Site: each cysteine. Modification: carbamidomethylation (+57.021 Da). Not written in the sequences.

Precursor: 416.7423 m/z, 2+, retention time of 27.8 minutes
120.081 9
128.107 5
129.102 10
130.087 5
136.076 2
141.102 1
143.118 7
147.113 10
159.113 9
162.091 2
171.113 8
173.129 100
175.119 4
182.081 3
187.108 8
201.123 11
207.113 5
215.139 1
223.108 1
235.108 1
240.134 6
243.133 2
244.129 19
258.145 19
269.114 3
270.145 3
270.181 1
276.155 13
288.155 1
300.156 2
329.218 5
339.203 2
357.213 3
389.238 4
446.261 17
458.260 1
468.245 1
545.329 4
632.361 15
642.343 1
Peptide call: SLSVGLEK [99%]
Chemical formula: C36H65N9O13
Calculated monoisotopic mass: 831.4702 Da
Precursor mass error: -0.2 ppm
Bonds covered: 6 of 7
Peaks accounted for:
120.081 9 ?
128.107 5 ?
129.102 10 y1-H2O
130.087 5 y1-NH3
136.076 2 ?
141.102 1 ?
143.118 7 internal-GL-CO
147.113 10 y1
159.113 9 internal-SV-CO
162.091 2 ?
171.113 8 internal-GL
173.129 100 a2
175.119 4 ?
182.081 3 ?
187.108 8 internal-SV
201.123 11 b2
207.113 5 ?
215.139 1 internal-LE-CO
223.108 1 ?
235.108 1 ?
240.134 6 ?
243.133 2 internal-LE
244.129 19 internal-SVG
258.145 19 y2-H2O
269.114 3 ?
270.145 3 b3-H2O
270.181 1 internal-VGL
276.155 13 y2
288.155 1 b3
300.156 2 internal-GLE
329.218 5 ?
339.203 2 ?
357.213 3 internal-LSVG
389.238 4 y3
446.261 17 y4
458.260 1 ?
468.245 1 ?
545.329 4 y5
632.361 15 y6
642.343 1 ?

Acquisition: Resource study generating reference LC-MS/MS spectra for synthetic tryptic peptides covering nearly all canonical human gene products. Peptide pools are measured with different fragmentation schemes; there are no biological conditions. Conditions of this sample: run type: standard. Fragmentation type: HCD. Sample: chemically synthesised peptides.